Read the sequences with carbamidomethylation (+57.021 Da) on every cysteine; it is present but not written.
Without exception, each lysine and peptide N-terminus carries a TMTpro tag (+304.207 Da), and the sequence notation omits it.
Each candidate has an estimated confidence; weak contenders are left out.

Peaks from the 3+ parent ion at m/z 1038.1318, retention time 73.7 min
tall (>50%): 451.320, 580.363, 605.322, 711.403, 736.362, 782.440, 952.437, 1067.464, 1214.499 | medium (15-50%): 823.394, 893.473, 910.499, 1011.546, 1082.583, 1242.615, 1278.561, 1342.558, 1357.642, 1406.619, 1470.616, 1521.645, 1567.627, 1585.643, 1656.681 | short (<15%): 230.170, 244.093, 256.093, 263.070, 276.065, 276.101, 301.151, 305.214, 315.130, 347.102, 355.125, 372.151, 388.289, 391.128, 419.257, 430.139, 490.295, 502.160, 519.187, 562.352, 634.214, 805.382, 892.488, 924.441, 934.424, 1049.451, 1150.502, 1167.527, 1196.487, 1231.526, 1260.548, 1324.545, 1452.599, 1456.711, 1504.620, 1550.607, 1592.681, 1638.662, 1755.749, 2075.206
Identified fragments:
451.320	y1
580.363	y2
711.403	y3
782.440	y4
910.499	y5
1011.546	y6
1082.583	y7
1242.615	y8
1357.642	y9
1456.711	y10
419.257	b1
490.295	b2
605.322	b3
736.362	b4
823.394	b5
952.437	b6
1067.464	b7
1214.499	b8
1342.558	b9
1470.616	b10
1585.643	b11
1656.681	b12
1755.749	b13
562.352	y2-H2O
892.488	y5-H2O
893.473	y5-NH3
805.382	b5-H2O
934.424	b6-H2O
1049.451	b7-H2O
1150.502	b8-CH4SO
1196.487	b8-H2O
1278.561	b9-CH4SO
1324.545	b9-H2O
1406.619	b10-CH4SO
1452.599	b10-H2O
1521.645	b11-CH4SO
1567.627	b11-H2O
1592.681	b12-CH4SO
1638.662	b12-H2O
924.441	a6
244.093	int(QD)
263.070	int(DM(ox))
276.065	int(DC)
276.101	int(M(ox)Q)
301.151	int(ATQ)
315.130	int(QDA)
347.102	int(DCA)
372.151	int(QQD)
391.128	int(DM(ox)Q)
519.187	int(DM(ox)QQ)
305.214	whole tag
Leading candidate: NADMSEDM(ox)QQDAVDCATQAMEK, probability 0.99
Modifications: oxidation on M8; Calculated monoisotopic mass: 3111.3750 Da; Mass error: -0.5 ppm; Share of listed intensity explained: 92%; Backbone bonds with an ion: 21 of 21; From protein: Dynein light chain 2, cytoplasmic (Dynll2, Q78P75); Residues: 10-31; Organism: Rattus norvegicus; Precursor neutral mass: 3111.374 Da

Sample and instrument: The sample material stems from Rattus norvegicus. Conditions of this sample: material: hippocampus; time: young adult (8 weeks old at start); tmt mix: ethanol gavage and water gavage rats; fraction: 7. Digestion was done with trypsin. What were the spectra measured on? Q Exactive HF.